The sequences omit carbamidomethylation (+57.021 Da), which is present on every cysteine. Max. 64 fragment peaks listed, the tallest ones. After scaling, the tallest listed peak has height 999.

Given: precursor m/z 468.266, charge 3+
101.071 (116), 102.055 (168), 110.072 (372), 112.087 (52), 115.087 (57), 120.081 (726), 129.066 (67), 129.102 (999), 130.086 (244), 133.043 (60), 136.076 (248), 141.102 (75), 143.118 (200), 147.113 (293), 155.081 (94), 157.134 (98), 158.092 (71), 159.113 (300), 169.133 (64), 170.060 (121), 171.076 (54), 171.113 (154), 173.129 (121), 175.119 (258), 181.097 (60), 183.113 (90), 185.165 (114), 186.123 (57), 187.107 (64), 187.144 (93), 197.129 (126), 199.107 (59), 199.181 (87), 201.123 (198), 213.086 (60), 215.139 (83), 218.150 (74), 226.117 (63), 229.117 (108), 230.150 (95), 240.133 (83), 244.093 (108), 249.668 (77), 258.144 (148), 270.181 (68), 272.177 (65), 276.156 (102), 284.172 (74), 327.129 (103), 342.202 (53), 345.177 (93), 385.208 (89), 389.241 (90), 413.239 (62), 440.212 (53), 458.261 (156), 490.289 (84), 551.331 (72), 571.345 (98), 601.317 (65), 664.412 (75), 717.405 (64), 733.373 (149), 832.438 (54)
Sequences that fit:
1. TKDLLVDQTIEK [0.50]
2. TKDLIVDQTIEK [0.50]
Observed mass: 1401.776 Da
Fragment assignments (first sequence): 101.07 -> Imm-Q, 102.06 -> Imm-E, 129.10 -> y1-H2O, 130.09 -> y1-NH3, 147.11 -> y1, 230.15 -> b2, 258.14 -> y2-H2O, 276.16 -> y2, 345.18 -> b3, 389.24 -> y3, 458.26 -> b4, 490.29 -> y4, 571.35 -> b5, 601.32 -> y5-NH3, 733.37 -> y6, 832.44 -> y7

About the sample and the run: The sample was sourced from Homo sapiens. Experimental condition: strain: ZR-75-1; material: cultured breast cancer cells; health: breast carcinoma cell line; method: label-free LC-MS/MS, Q Exactive. For digestion, trypsin was used. The peptide ions were fragmented by HCD.